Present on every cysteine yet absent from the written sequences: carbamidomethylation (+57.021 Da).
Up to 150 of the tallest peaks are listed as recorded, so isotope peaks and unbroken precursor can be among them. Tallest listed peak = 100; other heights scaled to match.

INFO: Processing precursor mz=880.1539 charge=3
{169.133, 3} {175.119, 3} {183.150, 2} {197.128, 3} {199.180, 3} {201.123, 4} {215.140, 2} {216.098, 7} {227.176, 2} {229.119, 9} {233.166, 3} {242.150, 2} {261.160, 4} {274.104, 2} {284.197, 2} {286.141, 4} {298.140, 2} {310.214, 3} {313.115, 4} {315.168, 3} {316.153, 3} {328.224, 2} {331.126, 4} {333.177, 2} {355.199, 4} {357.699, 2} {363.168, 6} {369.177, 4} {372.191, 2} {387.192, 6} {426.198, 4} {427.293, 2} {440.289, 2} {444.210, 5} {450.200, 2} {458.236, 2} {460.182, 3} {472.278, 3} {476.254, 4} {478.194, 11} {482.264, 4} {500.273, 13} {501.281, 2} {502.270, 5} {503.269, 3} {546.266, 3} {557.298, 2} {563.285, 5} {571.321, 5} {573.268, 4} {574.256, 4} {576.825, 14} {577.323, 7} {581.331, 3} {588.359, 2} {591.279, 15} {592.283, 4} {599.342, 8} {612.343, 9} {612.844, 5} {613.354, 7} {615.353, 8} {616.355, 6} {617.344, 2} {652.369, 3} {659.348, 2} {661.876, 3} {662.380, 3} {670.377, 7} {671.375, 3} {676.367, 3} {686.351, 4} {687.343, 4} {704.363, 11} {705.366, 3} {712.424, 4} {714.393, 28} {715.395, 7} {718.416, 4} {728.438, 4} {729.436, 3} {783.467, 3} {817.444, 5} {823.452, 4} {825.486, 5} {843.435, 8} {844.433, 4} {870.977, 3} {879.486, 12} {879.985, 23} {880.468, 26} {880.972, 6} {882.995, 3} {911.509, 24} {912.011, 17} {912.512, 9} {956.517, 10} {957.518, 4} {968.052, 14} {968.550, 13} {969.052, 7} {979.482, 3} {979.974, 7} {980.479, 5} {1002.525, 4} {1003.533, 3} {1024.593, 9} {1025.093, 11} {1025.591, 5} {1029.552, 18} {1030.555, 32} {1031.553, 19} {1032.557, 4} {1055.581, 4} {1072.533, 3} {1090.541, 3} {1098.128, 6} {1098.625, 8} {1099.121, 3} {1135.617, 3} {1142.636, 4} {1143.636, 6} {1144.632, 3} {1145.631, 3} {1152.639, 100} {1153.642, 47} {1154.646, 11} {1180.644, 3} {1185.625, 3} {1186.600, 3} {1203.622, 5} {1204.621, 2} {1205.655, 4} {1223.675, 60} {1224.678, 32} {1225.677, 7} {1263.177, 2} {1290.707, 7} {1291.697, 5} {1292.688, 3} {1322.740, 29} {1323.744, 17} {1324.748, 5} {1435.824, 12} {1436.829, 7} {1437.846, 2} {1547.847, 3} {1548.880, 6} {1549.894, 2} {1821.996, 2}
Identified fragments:
- int PV-CO, 169.133
- y1, 175.119
- int PV, 197.128
- int LI-CO, 199.180
- a2, 201.123
- int TL, 215.140
- int SQ, 216.098
- int LI, 227.176
- b2, 229.119
- int FL-CO, 233.166
- int FL, 261.160
- int GDT, 274.104
- int LIG, 284.197
- int IGD, 286.141
- b3-H2O, 298.140
- int PVL, 310.214
- int DSQ-H2O, 313.115
- b3, 316.153
- int TLL, 328.224
- int DSQ, 331.126
- y6++, 357.699
- int SQF, 363.168
- b4-H2O, 426.198
- int TLLV, 427.293
- b4, 444.210
- int SQFL, 476.254
- int DSQF, 478.194
- a5, 563.285
- b5-H2O, 573.268
- b5-NH3, 574.256
- y10++, 576.825
- y10++ isotope, 577.323
- b5, 591.279
- b5 isotope, 592.283
- y11++, 612.343
- y11++ isotope, 612.844
- y5, 617.344
- y12++, 661.876
- y12++ isotope, 662.380
- a6, 676.367
- b6-H2O, 686.351
- b6-NH3, 687.343
- b6, 704.363
- b6 isotope, 705.366
- y6, 714.393
- y6 isotope, 715.395
- y13++, 718.416
- b7, 817.444
- y15++, 825.486
- y7, 843.435
- y7 isotope, 844.433
- y16++, 882.995
- y17++, 911.509
- y17++ isotope, 912.011
- y17++ 2nd isotope, 912.512
- y8, 956.517
- y8 isotope, 957.518
- y18++, 968.052
- y18++ isotope, 968.550
- y18++ 2nd isotope, 969.052
- y19++, 1024.593
- y19++ isotope, 1025.093
- y19++ 2nd isotope, 1025.591
- y9, 1055.581
- b10-H2O, 1072.533
- b10, 1090.541
- y20++, 1098.128
- y20++ isotope, 1098.625
- y20++ 2nd isotope, 1099.121
- y10-NH3, 1135.617
- y10, 1152.639
- y10 isotope, 1153.642
- y10 2nd isotope, 1154.646
- b11-H2O, 1185.625
- b11-NH3, 1186.600
- b11, 1203.622
- b11 isotope, 1204.621
- y11, 1223.675
- y11 isotope, 1224.678
- y11 2nd isotope, 1225.677
- y23++, 1263.177
- y12, 1322.740
- y12 isotope, 1323.744
- y12 2nd isotope, 1324.748
- y13, 1435.824
- y13 isotope, 1436.829
- y17, 1821.996
Best hit: IDSQFLIGDTLLVAPVLEPGKQER
Chance of being right: 99%
Mods: none
Chemical formula: C119H196N30O37
Precursor error: +0.8 ppm
Bond coverage: 20 of 23
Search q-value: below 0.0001
Measured neutral mass: 2637.440 Da
Order not shown by the fragments: G20-E23

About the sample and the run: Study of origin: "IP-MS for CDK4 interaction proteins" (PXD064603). The sample is from Homo sapiens. Conditions of this sample: strain: HEK-293T; material: cells; genotype: Flag empty vector; treatment: anti-Flag immunoprecipitation; time: 48 h after transfection; extract: Flag M2-agarose pull-down, SDS-PAGE. For digestion, trypsin was used. Peptides were fragmented with HCD and the spectra were recorded on Orbitrap Fusion Lumos.